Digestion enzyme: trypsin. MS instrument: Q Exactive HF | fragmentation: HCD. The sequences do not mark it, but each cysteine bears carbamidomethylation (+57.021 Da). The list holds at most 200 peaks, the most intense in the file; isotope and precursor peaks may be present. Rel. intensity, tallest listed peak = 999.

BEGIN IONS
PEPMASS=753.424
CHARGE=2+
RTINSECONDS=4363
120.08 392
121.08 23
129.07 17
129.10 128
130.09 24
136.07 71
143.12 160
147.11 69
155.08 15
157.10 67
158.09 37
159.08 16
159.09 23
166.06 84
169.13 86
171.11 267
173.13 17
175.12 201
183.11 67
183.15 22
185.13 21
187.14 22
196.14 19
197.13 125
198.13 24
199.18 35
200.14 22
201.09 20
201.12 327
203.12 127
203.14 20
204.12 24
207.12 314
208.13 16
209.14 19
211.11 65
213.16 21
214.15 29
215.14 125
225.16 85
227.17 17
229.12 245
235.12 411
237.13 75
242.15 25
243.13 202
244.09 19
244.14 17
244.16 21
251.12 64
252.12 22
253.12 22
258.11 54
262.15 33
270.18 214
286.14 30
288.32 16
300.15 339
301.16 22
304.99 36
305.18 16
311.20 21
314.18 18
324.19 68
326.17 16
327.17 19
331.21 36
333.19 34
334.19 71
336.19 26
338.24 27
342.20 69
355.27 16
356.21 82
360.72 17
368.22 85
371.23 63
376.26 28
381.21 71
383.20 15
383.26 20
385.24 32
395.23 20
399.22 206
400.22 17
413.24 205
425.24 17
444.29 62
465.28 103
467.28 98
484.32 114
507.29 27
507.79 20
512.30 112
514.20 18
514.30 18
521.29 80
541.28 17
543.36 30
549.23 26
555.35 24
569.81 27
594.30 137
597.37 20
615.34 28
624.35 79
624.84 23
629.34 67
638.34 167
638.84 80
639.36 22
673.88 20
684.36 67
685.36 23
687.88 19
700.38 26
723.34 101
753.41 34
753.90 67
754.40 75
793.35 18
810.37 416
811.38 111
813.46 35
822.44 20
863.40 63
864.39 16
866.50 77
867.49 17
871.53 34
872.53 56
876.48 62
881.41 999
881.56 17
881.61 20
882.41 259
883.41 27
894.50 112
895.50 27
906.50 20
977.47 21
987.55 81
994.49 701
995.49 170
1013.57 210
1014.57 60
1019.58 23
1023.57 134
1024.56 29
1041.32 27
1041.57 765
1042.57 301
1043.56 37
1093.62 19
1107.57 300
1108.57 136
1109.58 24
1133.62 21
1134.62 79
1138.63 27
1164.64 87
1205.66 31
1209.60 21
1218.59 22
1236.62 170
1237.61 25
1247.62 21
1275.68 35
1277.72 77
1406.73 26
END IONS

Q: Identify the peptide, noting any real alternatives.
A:
#1 EVLADRPLFPHVL (very strong)

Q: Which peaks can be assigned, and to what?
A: y3 at 368.22; y4 at 465.28; y9 at 1093.62; y10 at 1164.64; y11 at 1277.72; y11^2 at 639.36; b2 at 229.12; b3 at 342.20; b4 at 413.24; b6 at 684.36; b8 at 894.50; b9 at 1041.57; b9^2 at 521.29; b10 at 1138.63; b10^2 at 569.81; b11 at 1275.68; b11^2 at 638.34; b12^2 at 687.88; y2-H2O at 213.16; b2-H2O at 211.11; b3-H2O at 324.19; b4-H2O at 395.23; b8-H2O at 876.48; b9-H2O at 1023.57; b11-H2O^2 at 629.34; a2 at 201.12; a4 at 385.24; a8 at 866.50; a9 at 1013.57; int. LAD at 300.15; int. PHV at 334.19; int. VLAD at 399.22; imm F at 120.08; imm F isotope at 121.08; int. LAD isotope at 301.16; int. VLAD isotope at 400.22; b11^2 isotope at 638.84; b6 isotope at 685.36; b8 isotope at 895.50; a9 isotope at 1014.57; b9 isotope at 1042.57

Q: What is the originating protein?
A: Heterogeneous nuclear ribonucleoprotein U (Hnrnpu, Q8VEK3), residues 413 to 425.

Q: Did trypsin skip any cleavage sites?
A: No, none.